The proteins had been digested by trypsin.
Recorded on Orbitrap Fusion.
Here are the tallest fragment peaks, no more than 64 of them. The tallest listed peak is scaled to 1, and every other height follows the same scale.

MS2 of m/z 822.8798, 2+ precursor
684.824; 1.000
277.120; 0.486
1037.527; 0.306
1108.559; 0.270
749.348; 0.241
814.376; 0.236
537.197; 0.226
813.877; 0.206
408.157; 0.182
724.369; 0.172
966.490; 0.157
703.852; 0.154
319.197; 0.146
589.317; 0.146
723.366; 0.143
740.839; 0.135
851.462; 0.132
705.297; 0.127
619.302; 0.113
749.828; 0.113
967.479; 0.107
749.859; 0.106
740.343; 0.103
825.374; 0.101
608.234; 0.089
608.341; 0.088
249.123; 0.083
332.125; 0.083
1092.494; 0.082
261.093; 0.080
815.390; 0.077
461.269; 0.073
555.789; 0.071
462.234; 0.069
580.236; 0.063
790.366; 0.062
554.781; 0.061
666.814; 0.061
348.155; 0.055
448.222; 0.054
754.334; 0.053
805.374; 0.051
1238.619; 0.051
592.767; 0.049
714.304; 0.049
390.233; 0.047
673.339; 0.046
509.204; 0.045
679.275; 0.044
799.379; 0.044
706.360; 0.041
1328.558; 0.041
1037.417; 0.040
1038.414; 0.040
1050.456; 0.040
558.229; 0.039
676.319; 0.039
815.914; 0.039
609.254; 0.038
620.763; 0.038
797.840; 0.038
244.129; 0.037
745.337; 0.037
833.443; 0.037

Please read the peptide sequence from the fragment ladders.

The precursor at m/z 822.8798 with charge 2+ has a neutral mass of 1643.745 Da.

y ladder, read from the C-terminal end, beginning with water plus a proton (19.018):
y? 319.197: +300.179 = a stretch that the mass alone does not identify
y? 390.233: +71.036 = A
y? 461.269: +71.036 = A
y? 608.341: +147.072 = F
y? 723.366: +115.025 = D
y? 851.462: +128.096 = K
y? 966.490: +115.028 = D
y? 1037.527: +71.037 = A
y? 1108.559: +71.032 = A
From the last y ion to the whole peptide (MH+): 536.19 = a stretch that the mass alone does not identify

With a proton (1.007) as the starting point, the b ladder from the N-terminus reads:
b2 277.120: +276.113 = a gap, perhaps E + F
b3 408.157: +131.037 = M
b4 537.197: +129.040 = E
b5 608.234: +71.037 = A
b6 679.275: +71.041 = A
b? 1037.417: +358.142 = a stretch that the mass alone does not identify

Together the steps give <gap 276.113>MEAADKDFAA<gap 300.179>, with each open stretch written as its mass.

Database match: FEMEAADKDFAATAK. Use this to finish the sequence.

Gap 276.113 -> FE (276.111)
Gap 300.179 -> TAK (300.180)
Peptide mass: 1643.750 Da (calculated).

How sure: near certain
Peaks accounted for:
mz,ion
244.13,int. DK
249.12,a2
277.12,b2
319.20,y3
332.13,int. MEA
390.23,y4
408.16,b3
461.27,y5
462.23,int. KDFA
509.20,a4
537.20,b4
554.78,y11++
608.23,b5
608.34,y6
619.30,y12++
676.32,y13-NH3++
679.28,b6
684.82,y13++
705.30,b13-H2O++
714.30,b13++
723.37,y7
740.34,y14-H2O++
740.84,y14-NH3++
749.35,y14++
749.83,b14++
813.88,prec-H2O++
814.38,prec-NH3++
833.44,y8-H2O
851.46,y8
966.49,y9
1037.42,b9
1037.53,y10
1038.41,b9 13C
1108.56,y11